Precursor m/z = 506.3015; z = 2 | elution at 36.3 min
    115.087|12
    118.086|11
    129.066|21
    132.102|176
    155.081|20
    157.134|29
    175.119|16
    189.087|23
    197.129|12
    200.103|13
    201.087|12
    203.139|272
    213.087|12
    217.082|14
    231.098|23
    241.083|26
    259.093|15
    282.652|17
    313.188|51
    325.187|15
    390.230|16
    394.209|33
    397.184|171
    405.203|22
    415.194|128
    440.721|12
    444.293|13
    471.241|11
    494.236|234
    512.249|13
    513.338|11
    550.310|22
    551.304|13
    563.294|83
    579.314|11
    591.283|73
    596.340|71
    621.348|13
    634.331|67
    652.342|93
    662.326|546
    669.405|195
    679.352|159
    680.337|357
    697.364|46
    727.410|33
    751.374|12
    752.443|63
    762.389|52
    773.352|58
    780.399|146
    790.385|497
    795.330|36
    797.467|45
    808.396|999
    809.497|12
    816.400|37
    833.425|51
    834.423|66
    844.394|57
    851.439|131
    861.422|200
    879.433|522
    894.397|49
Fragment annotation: 175.119 y1 +R, 444.293 y4 +VVA, 669.405 y6 +PQ, 797.467 y7 +Q, 197.129 b2-H2O, 325.187 b3-H2O
Possible identities:
1. LTQPQVVAR - 0.90
Mods: none
Formula: C44H78N14O13
Calculated monoisotopic mass: 1010.5873 Da
Error: +1.2 ppm
Matched intensity: 5%
Backbone bonds with an ion: 4 of 8
Order not shown by the fragments: L1-T2, P4-Q5, V6-A8
Another precursor seems to contribute: EERPPAQAL, 2+, precursor 505.77. Ions: 132.102 y1, 203.139 y2, 259.093 b2, 415.194 b3, 512.249 b4, 596.340 y6, 680.337 b6, 752.443 y7, 808.396 b7, 879.433 b8

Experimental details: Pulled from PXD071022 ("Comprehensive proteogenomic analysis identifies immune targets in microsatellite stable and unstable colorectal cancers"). This sample is of Homo sapiens origin. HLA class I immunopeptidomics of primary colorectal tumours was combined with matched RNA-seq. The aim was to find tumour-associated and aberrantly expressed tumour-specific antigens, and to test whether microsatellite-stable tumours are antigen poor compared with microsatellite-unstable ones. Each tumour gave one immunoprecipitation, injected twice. Recorded for this sample: material: primary tumor tissue (colon); clinical group: colorectal adenocarcinoma; extract: HLA class I peptides (W6/32 immunoprecipitation). Protease treatment was omitted before the peptides were measured. Data were collected on Orbitrap Ascend.